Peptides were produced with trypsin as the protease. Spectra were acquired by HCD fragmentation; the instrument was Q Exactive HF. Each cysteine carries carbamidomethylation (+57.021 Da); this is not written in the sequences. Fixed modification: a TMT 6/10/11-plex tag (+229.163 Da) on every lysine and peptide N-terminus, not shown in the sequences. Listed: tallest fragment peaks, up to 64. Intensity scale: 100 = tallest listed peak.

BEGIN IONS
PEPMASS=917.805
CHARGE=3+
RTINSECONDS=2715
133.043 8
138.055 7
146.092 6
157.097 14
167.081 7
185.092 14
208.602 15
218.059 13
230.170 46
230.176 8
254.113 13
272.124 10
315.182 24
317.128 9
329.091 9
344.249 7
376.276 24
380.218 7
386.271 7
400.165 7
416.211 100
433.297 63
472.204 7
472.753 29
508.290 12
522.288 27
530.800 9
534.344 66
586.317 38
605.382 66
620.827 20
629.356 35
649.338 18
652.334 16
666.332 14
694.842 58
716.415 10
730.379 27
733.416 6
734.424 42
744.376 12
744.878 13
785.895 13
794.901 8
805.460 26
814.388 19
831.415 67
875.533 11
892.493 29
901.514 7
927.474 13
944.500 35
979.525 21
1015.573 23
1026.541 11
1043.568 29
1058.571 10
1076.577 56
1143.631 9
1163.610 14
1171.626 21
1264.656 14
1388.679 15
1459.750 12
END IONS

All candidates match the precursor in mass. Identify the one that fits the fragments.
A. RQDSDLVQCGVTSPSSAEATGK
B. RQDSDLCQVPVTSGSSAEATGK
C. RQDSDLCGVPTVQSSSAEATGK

Choice A, RQDSDLVQCGVTSPSSAEATGK. Tally of matched b and y ions: 27 for A, 16 for B and 15 for C.

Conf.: almost certain
Fragment assignments:
  416.211 b5++
  831.415 b5+
  605.382 y4+
  534.344 y3+
  433.297 y2+
  694.842 b10++
  1076.577 y9+
  230.170 tag ion
  734.424 y5+
  586.317 b8++
  629.356 b3+
  944.500 b6+
  472.753 b6++
  1043.568 b7+
  892.493 y7+
  522.288 b7++
  805.460 y6+
  376.276 y1+
  315.182 b3++
  1015.573 a7+
  1171.626 b8+
  979.525 y8+
  814.388 b5-NH3+
  1388.679 b10+
  666.332 b9++
  157.097 int. GV
  1264.656 y11+
  185.092 int. SP
  1163.610 y10+
  785.895 b12-H2O++
  927.474 b6-NH3+
  218.059 int. CG
  744.878 b11++ 13C
  254.113 int. SPS-H2O
  744.376 b11++
  1026.541 b7-NH3+
  272.124 int. SPS
  716.415 y5-H2O+
  1058.571 y9-H2O+
  317.128 int. CGV
  1143.631 a8+
  794.901 b12++
  133.043 Imm-C(cam)
  386.271 b1+
  472.204 int. PSSAE
  167.081 int. SP-H2O